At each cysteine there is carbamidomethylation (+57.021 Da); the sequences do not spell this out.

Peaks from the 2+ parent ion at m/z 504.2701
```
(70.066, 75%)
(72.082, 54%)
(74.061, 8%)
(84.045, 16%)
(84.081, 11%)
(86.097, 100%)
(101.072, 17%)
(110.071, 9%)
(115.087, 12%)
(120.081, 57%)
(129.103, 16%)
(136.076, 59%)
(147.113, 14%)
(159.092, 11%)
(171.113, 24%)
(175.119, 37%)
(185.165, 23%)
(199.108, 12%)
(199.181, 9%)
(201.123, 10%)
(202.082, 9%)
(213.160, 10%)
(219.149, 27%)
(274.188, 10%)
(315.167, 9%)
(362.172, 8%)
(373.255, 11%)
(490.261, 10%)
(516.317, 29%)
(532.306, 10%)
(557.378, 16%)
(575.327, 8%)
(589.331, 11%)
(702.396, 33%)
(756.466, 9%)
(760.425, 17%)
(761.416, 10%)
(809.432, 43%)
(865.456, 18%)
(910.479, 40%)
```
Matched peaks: 175.119: y1, 575.327: y4, 809.432: y6, 910.479: y7, 199.108: b2, 171.113: a2, 70.066: imm(P), 74.061: imm(T), 86.097: imm(L/I), 120.081: imm(F), 159.092: imm(W)
What it could be:
1. PTSFTWLR, 95%
Modifications: none
Chemical formula: C48H70N12O12
Mass error: +2.0 ppm
Matched intensity: 46%
Bonds covered: 4 of 7
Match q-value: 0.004
Source protein: Glycerophosphocholine acyltransferase 1 (SMACR_04014, A0A8S8ZKQ5)
Protein positions: 376-383
Observed mass: 1006.526 Da

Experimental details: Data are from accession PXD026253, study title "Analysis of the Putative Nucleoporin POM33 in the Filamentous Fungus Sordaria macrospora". The specimen is from Sordaria macrospora. The sample: material: mycelium; medium: biomalt maize medium (BMM), liquid; time: 3 days growth; extract: anti-TagRFP-T pulldown, in-gel tryptic digest. Proteolysis was carried out with trypsin. Recorded on Q Exactive HF. Peaks come from MaxQuant's processed lists, in which most multiply charged fragments are given as 1+.